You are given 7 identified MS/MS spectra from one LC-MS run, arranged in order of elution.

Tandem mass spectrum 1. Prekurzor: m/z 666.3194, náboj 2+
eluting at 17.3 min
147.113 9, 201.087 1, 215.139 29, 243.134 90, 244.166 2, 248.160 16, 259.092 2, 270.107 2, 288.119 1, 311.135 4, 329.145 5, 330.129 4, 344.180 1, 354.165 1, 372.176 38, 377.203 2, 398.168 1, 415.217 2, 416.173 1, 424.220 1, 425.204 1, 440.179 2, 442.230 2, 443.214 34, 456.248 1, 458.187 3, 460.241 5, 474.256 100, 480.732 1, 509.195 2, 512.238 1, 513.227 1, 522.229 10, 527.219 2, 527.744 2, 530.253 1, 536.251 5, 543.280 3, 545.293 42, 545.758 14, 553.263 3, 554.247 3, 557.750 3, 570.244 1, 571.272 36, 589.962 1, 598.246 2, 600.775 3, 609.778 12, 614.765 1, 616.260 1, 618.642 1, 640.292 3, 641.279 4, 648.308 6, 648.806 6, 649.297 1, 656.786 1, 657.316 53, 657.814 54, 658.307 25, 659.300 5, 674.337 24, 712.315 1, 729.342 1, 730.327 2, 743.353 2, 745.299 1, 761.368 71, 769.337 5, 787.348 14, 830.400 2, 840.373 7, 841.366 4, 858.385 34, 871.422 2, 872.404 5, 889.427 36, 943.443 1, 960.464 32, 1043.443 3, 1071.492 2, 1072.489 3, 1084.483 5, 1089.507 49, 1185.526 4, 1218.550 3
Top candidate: LEEAQSEAPETK
Posterior probability: 99%
Molecular formula: C55H90N14O24; Precursor error: -0.7 ppm
Marked peaks:
147.113 → y1
201.087 → int(EA)
215.139 → a2
243.134 → b2
248.160 → y2
259.092 → int(EE)
270.107 → int(SEA-H2O)
288.119 → int(SEA)
311.135 → int(EAQ-H2O)
329.145 → int(EAQ)
330.129 → int(EEA)
344.180 → a3
354.165 → b3-H2O
372.176 → b3
377.203 → y3
415.217 → a4
425.204 → b4-H2O
443.214 → b4
456.248 → y4-H2O
458.187 → int(EEAQ)
474.256 → y4
480.732 → y9²⁺
536.251 → y10-H2O²⁺
543.280 → a5
545.293 → y5
553.263 → b5-H2O
554.247 → b5-NH3
571.272 → b5
600.775 → y11-H2O²⁺
609.778 → y11²⁺
640.292 → b6-H2O
641.279 → b6-NH3
657.316 → p-H2O²⁺
657.814 → p-H2O²⁺+i
658.307 → b6
674.337 → y6
743.353 → y7-H2O
761.368 → y7
769.337 → b7-H2O
787.348 → b7
840.373 → b8-H2O
841.366 → b8-NH3
858.385 → b8
871.422 → y8-H2O
872.404 → y8-NH3
889.427 → y8
943.443 → y9-NH3
960.464 → y9
1071.492 → y10-H2O
1072.489 → y10-NH3
1084.483 → b10
1089.507 → y10
1185.526 → b11
1218.550 → y11

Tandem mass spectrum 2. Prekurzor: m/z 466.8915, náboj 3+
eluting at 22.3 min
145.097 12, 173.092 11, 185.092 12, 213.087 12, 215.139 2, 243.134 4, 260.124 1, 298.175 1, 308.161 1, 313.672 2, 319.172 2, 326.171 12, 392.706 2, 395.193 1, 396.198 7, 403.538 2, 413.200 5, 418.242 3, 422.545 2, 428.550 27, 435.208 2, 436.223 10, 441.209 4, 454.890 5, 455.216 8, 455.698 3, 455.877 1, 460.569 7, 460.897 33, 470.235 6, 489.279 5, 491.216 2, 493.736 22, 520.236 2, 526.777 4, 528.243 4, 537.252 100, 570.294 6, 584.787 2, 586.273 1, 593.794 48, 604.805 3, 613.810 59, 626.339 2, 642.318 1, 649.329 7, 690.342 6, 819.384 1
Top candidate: DPLSDSSAHAVSGR
Posterior probability: 99%
Molecular formula: C56H91N19O23; Precursor error: -0.6 ppm
Marked peaks:
185.092 → a2
213.087 → b2
298.175 → a3
308.161 → b3-H2O
313.672 → y6²⁺
319.172 → y3
326.171 → b3
392.706 → y8²⁺
395.193 → b4-H2O
396.198 → y12³⁺
413.200 → b4
418.242 → y4
428.550 → y13³⁺
436.223 → y9²⁺
455.698 → b9²⁺
489.279 → y5
491.216 → b10²⁺
493.736 → y10²⁺
528.243 → y11-H2O²⁺
537.252 → y11²⁺
584.787 → y12-H2O²⁺
593.794 → y12²⁺
626.339 → y6
642.318 → y13²⁺

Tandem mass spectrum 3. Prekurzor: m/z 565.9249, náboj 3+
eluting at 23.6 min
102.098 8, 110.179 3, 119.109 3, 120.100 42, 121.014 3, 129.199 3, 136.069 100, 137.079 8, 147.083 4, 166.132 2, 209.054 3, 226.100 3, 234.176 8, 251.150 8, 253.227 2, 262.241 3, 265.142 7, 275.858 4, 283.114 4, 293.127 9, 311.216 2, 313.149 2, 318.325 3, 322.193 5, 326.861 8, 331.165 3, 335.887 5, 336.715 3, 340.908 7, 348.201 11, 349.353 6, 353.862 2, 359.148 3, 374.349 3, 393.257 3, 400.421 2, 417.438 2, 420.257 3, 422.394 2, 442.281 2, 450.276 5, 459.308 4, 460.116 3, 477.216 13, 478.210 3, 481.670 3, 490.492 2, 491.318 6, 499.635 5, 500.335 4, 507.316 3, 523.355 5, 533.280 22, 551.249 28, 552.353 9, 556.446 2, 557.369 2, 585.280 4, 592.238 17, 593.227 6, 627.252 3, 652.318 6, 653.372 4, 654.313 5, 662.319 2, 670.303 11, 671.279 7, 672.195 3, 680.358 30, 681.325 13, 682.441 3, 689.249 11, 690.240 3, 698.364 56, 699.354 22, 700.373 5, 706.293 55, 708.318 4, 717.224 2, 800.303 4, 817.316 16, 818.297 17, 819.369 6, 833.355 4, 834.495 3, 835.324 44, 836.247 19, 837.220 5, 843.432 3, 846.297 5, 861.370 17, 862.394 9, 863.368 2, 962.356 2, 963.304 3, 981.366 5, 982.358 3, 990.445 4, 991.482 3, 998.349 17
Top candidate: IHAAGTFYENDENSK
Posterior probability: 85%
Molecular formula: C73H106N20O27; Precursor error: -0.4 ppm
Marked peaks:
251.150 → b2
322.193 → b3
331.165 → y3-NH3
533.280 → b6-H2O
680.358 → b7-H2O
698.364 → b7
706.293 → y6
817.316 → y7-H2O
981.366 → y8-NH3

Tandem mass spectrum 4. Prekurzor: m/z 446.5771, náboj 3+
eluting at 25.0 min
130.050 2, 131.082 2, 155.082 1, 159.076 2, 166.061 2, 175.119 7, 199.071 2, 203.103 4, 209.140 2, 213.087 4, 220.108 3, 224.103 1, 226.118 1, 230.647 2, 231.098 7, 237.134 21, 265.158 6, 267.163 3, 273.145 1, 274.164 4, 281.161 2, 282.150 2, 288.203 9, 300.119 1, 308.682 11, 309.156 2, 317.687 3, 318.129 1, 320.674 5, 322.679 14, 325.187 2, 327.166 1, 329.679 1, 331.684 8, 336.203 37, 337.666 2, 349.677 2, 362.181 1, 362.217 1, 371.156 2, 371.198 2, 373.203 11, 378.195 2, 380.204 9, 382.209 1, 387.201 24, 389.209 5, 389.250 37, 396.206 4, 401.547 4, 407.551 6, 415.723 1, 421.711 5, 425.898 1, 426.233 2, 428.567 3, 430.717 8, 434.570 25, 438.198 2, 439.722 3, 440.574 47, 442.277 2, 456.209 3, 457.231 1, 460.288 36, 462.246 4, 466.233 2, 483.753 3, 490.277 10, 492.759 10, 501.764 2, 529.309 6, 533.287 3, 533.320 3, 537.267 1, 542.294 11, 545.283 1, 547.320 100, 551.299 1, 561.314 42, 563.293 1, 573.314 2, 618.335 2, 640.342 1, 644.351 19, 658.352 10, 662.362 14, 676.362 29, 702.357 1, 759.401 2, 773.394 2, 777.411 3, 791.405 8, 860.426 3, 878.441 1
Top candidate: VHVPGATESATIR
Posterior probability: 99%
Molecular formula: C57H96N18O19; Precursor error: -0.3 ppm
Marked peaks:
131.082 → int(SA-CO)
155.082 → int(PG)
159.076 → int(SA)
175.119 → y1
203.103 → int(TE-CO)
209.140 → a2
213.087 → int(TE-H2O)
226.118 → int(PGA)
230.647 → y4²⁺
231.098 → int(TE)
237.134 → b2
265.158 → y5-H2O²⁺
274.164 → y5²⁺
281.161 → b6²⁺
288.203 → y2
300.119 → int(TES-H2O)
318.129 → int(TES)
322.679 → b7-H2O²⁺
325.187 → int(VPGA)
327.166 → int(PGAT)
329.679 → y6-H2O²⁺
331.684 → b7²⁺
336.203 → b3
380.204 → y7-H2O²⁺
387.201 → b8-H2O²⁺
389.209 → y7²⁺
389.250 → y3
396.206 → b8²⁺
415.723 → y8-H2O²⁺
430.717 → b9-H2O²⁺
439.722 → b9²⁺
440.574 → p-H2O³⁺
442.277 → y4-H2O
456.209 → int(PGATE)
460.288 → y4
466.233 → b10-H2O²⁺
490.277 → b5
492.759 → y10-H2O²⁺
501.764 → y10²⁺
529.309 → y5-H2O
533.320 → a6
542.294 → y11-H2O²⁺
547.320 → y5
551.299 → y11²⁺
561.314 → b6
644.351 → b7-H2O
658.352 → y6-H2O
662.362 → b7
676.362 → y6
759.401 → y7-H2O
773.394 → b8-H2O
777.411 → y7
791.405 → b8
860.426 → b9-H2O
878.441 → b9

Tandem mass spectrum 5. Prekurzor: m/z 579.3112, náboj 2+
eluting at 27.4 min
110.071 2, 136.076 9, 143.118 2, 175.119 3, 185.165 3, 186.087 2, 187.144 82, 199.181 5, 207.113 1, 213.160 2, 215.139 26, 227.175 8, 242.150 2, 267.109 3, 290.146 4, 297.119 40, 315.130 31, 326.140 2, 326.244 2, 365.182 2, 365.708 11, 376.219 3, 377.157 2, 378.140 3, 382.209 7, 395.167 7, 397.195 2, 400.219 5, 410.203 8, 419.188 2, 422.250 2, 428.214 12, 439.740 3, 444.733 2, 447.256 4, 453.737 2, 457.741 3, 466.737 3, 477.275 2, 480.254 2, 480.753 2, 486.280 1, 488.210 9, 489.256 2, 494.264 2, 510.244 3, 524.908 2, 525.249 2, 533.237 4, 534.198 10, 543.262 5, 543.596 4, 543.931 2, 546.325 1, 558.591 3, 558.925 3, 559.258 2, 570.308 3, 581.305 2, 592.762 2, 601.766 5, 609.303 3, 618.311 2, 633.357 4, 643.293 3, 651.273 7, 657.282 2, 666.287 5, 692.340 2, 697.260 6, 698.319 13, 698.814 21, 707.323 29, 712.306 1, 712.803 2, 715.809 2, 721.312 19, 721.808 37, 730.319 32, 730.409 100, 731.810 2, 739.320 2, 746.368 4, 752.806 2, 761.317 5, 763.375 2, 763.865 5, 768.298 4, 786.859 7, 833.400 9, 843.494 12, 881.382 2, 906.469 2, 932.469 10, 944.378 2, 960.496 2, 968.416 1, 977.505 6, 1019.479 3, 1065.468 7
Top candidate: EGQLPSVASAAK
Posterior probability: 99%
Molecular formula: C49H84N14O18; Precursor error: -0.8 ppm
Marked peaks:
297.119 → b3-H2O
315.130 → b3
365.708 → y8²⁺
376.219 → y4
400.219 → a4
410.203 → b4-H2O
422.250 → y9²⁺
428.214 → b4
447.256 → y5
477.275 → y10-H2O²⁺
486.280 → y10²⁺
546.325 → y6
570.308 → p-H2O²⁺
633.357 → y7
730.409 → y8
843.494 → y9

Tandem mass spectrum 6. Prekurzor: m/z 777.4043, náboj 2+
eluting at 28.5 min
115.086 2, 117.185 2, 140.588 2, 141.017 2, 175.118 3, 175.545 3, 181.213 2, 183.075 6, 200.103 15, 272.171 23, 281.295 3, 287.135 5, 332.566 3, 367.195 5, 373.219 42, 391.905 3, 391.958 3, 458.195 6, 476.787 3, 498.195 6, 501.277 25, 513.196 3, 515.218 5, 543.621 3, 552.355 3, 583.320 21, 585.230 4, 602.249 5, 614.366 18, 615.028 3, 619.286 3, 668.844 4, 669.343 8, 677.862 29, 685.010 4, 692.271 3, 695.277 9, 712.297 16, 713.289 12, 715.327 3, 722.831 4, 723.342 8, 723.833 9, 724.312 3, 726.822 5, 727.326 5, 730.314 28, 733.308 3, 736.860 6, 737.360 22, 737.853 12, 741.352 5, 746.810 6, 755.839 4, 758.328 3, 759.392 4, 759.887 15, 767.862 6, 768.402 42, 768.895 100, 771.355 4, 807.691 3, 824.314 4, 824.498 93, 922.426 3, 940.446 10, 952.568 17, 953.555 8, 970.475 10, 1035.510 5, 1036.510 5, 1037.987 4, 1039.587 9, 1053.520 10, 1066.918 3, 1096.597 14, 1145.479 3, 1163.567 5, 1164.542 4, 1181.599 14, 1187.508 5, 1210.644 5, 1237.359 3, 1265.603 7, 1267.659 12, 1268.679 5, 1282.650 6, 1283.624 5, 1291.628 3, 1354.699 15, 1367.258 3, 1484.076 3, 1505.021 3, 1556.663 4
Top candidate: AQSGNGSQPLLQTPR
Posterior probability: 99%
Molecular formula: C64H108N22O23; Precursor error: -1.1 ppm
Marked peaks:
175.118 → y1
183.075 → b2-NH3
200.103 → b2
272.171 → y2
287.135 → b3
373.219 → y3
458.195 → b5
476.787 → y8²⁺
498.195 → b6-NH3
501.277 → y4
515.218 → b6
585.230 → b7-NH3
602.249 → b7
614.366 → y5
668.844 → y13-H2O²⁺
669.343 → y13-NH3²⁺
677.862 → y13²⁺
712.297 → b8-H2O
713.289 → b8-NH3
730.314 → b8
768.402 → p-H2O²⁺
768.895 → p-NH3²⁺
824.498 → y7
922.426 → b10-H2O
940.446 → b10
952.568 → y8
1035.510 → b11-H2O
1036.510 → b11-NH3
1039.587 → y9
1053.520 → b11
1096.597 → y10
1163.567 → b12-H2O
1164.542 → b12-NH3
1181.599 → b12
1210.644 → y11
1265.603 → b13-NH3
1267.659 → y12
1282.650 → b13
1354.699 → y13

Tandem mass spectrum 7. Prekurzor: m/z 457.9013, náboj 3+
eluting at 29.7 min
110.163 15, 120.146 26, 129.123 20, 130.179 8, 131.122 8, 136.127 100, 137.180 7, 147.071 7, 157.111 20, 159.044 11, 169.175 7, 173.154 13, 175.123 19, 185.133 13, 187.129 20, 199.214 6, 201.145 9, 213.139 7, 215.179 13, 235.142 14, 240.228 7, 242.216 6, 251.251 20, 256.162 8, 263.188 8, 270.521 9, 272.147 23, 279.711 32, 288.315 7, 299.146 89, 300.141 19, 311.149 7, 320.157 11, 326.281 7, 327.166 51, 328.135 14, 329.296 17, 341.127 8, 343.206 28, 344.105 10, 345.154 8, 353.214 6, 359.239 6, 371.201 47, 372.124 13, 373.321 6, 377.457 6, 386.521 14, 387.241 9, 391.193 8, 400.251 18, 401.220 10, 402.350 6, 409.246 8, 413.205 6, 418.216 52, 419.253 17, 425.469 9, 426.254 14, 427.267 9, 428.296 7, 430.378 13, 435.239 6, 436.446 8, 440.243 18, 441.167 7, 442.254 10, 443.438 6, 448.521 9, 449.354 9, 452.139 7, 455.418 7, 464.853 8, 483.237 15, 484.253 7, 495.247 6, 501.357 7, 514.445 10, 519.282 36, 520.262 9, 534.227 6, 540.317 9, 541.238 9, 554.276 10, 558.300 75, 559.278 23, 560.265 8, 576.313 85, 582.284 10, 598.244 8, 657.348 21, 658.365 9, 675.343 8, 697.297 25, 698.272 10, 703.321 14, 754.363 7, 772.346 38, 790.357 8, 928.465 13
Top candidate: YYVGVDVGTGSVR
Posterior probability: 90%
Molecular formula: C61H94N16O20; Precursor error: -0.7 ppm
Marked peaks:
343.206 → y3-H2O
401.220 → y4-NH3
519.282 → y5
558.300 → y6-H2O
559.278 → y6-NH3
576.313 → y6
582.284 → b5

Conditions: Recorded for this sample: run type: standard. For these spectra the fragmentation method was HCD. No biological sample was used; the peptides were synthesised.